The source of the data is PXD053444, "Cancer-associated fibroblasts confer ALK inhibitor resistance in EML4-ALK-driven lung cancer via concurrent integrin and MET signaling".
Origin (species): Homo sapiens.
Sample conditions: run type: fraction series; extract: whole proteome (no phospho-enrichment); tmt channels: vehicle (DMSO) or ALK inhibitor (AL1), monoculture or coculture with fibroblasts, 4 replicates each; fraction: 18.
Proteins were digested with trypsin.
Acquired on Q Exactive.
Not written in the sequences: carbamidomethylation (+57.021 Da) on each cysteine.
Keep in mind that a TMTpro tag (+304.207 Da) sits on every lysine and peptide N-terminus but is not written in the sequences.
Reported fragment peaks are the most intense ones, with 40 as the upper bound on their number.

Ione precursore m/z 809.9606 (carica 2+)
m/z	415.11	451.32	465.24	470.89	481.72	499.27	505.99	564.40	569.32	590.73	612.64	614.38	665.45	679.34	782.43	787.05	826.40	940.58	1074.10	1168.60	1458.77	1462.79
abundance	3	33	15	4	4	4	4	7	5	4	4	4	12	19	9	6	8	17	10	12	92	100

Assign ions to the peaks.
y1 +K 451.32
y2 +L 564.40
y3 +T 665.45
y5 +FQ 940.58
b1 +C 465.24
b3 +VD 679.34
b4 +F 826.40
b7 +QTL 1168.60
y7-17^2 569.32

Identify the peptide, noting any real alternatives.
1. CVDFQTLK, probability 99%

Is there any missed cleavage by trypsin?
Missed sites: 0.

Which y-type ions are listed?
y1, y2, y3 and y5.